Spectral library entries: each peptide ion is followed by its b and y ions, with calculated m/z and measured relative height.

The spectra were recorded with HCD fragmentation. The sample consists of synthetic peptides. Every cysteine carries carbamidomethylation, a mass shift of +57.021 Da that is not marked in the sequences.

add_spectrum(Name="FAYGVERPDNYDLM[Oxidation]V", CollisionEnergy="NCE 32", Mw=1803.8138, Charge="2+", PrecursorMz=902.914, mzs=[118.0863, 219.1128, 265.1216, 378.2057, 382.1761, 439.1976, 538.2660, 575.2698, 656.8015, 667.3086, 712.3297, 714.3149, 770.8570, 823.4097, 982.4186, 1035.4894, 1138.5198, 1149.5323, 1267.5624, 1312.5957, 1366.6307, 1423.6522, 1427.6227, 1540.7067, 1586.7156], intensities=[8, 624, 872, 137, 80, 106, 64, 21, 18, 24, 24, 161, 27, 275, 19, 266, 47, 141, 94, 105, 26, 82, 999, 226, 28], ion=["y1+", "b2+", "y2+", "y3+", "b3+", "b4+", "b5+", "b10++", "b11++", "b6+", "y12++", "b12++", "b13++", "b7+", "y8+", "b9+", "y9+", "b10+", "y10+", "b11+", "y11+", "y12+", "b12+", "b13+", "y13+"])

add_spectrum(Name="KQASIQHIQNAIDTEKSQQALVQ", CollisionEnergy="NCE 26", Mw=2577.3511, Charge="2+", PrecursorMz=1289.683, mzs=[147.0764, 246.1448, 328.1979, 430.2660, 528.3140, 558.3246, 656.3726, 686.3832, 773.4152, 793.4315, 901.5101, 903.4789, 906.5156, 1011.0242, 1030.5527, 1034.5741, 1075.0535, 1082.5715, 1110.5720, 1126.0875, 1131.6005, 1148.6171, 1161.6061, 1167.1140, 1216.6482, 1219.6542, 1225.6354, 1246.6273, 1332.7383, 1359.7114, 1447.7653], intensities=[11, 8, 10, 13, 44, 24, 77, 14, 25, 73, 50, 16, 121, 41, 25, 54, 148, 8, 249, 18, 110, 34, 52, 534, 999, 38, 65, 56, 47, 16, 55], ion=["y1+", "y2+", "b3+", "y4+", "b5+", "y5+", "b6+", "y6+", "y7+", "b7+", "y8+", "b16++", "b8+", "b18++", "y9+", "b9+", "b19++", "y19++", "b20++", "y20++", "y10+", "b10+", "y21++", "b21++", "b22++", "b11+", "y22++", "y11+", "b12+", "y12+", "b13+"])

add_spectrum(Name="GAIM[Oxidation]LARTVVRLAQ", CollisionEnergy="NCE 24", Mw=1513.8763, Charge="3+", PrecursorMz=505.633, mzs=[129.0659, 147.0764, 218.1135, 242.1499, 293.6872, 331.1976, 343.2214, 365.2074, 389.1853, 415.7313, 465.2655, 471.7958, 487.2987, 502.2694, 507.3144, 514.7997, 563.8564, 573.3065, 586.3671, 592.8502, 637.3741, 649.3923, 684.9108, 693.9161, 729.4076, 786.4832, 830.4553, 929.5237], intensities=[95, 67, 14, 103, 13, 7, 4, 86, 76, 121, 100, 85, 47, 32, 237, 6, 363, 19, 505, 18, 999, 18, 110, 495, 22, 40, 56, 10], ion=["b2+", "y1+", "y2+", "b3+", "y5++", "y3+", "y6++", "b7++", "b4+", "b8++", "b9++", "y8++", "y4+", "b5+", "y9++", "b10++", "y10++", "b6+", "y5+", "b11++", "y11++", "b12++", "b13++", "y12++", "b7+", "y7+", "b8+", "b9+"])

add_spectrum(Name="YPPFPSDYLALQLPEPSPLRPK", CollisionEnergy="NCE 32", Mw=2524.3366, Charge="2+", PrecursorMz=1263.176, mzs=[244.1656, 261.1234, 358.1761, 400.2667, 505.2445, 610.4035, 794.4883, 804.3563, 967.4196, 1011.0569, 1020.5837, 1080.5037, 1084.5912, 1133.1176, 1151.5408, 1181.6439, 1261.7263, 1374.8103, 1392.6835, 1445.8475, 1505.7675, 1558.9315, 1721.9949, 1924.0538], intensities=[28, 377, 193, 22, 274, 70, 344, 83, 42, 244, 593, 50, 31, 173, 68, 999, 196, 132, 26, 182, 22, 101, 122, 38], ion=["y2+", "b2+", "b3+", "y3+", "b4+", "y5+", "y7+", "b7+", "b8+", "y18++", "y9+", "b9+", "y19++", "y20++", "b10+", "y21++", "y11+", "y12+", "b12+", "y13+", "b13+", "y14+", "y15+", "y17+"])

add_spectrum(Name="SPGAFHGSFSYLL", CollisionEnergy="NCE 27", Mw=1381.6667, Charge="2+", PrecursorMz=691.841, mzs=[132.1019, 185.0921, 242.1135, 245.1860, 313.1506, 408.2493, 444.7036, 488.2196, 569.7513, 626.2933, 741.3315, 888.3999, 975.4319, 1138.4952, 1198.5891, 1251.5793], intensities=[186, 34, 22, 490, 27, 31, 97, 188, 422, 271, 45, 106, 296, 999, 32, 212], ion=["y1+", "b2+", "b3+", "y2+", "b4+", "y3+", "b9++", "b10++", "b11++", "b12++", "b8+", "b9+", "b10+", "b11+", "y11+", "b12+"])